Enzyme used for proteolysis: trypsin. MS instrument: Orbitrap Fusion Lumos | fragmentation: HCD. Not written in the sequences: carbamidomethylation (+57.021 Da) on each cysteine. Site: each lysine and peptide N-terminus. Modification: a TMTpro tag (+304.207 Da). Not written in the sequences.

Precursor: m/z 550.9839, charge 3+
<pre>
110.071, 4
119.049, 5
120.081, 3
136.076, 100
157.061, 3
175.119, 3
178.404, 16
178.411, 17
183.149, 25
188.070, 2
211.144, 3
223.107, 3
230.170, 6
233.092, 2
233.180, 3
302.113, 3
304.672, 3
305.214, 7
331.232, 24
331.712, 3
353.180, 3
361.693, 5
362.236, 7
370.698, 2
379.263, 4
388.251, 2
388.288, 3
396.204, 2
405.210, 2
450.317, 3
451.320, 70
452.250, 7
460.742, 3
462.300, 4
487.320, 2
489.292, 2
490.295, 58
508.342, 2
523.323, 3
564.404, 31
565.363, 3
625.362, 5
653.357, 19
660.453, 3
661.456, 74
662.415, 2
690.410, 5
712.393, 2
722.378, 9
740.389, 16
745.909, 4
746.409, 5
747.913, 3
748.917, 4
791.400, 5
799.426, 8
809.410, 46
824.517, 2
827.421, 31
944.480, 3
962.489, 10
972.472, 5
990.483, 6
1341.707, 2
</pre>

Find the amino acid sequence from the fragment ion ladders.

Converting the precursor at m/z 550.9839 (3+) to neutral mass gives 1649.930 Da.

Take water plus a proton (19.018) as the start and read the y series from the C-terminus:
y1 451.320: +432.302 = K(+304.21)
y2 564.404: +113.084 = L/I
y3 661.456: +97.052 = P
y4 824.517: +163.061 = Y
Last y ion to whole peptide (MH+): 826.42 = a stretch of undetermined residues

From a start of one proton (1.007), the b ions read from the N-terminal end:
b1 362.236: +361.229 = G with the terminal +304.21
b2 490.295: +128.059 = Q
b3 653.357: +163.062 = Y
b4 740.389: +87.032 = S
b5 827.421: +87.032 = S
b6 990.483: +163.062 = Y
Final b -> MH+ less water: 642.44 = a stretch of undetermined residues

Calculated mass 1649.927 Da; matched peptide GQYSSYPIK. The mass differences alone cannot distinguish L from I.

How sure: almost certain
What each peak is: 451.320 = y1 | 564.404 = y2 | 661.456 = y3 | 331.232 = y3++ | 824.517 = y4 | 362.236 = b1 | 490.295 = b2 | 653.357 = b3 | 740.389 = b4 | 827.421 = b5 | 990.483 = b6 | 722.378 = b4-H2O | 809.410 = b5-H2O | 972.472 = b6-H2O | 462.300 = a2 | 625.362 = a3 | 712.393 = a4 | 799.426 = a5 | 962.489 = a6 | 183.149 = internal PI-CO | 211.144 = internal PI | 136.076 = Y immonium | 305.214 = intact tag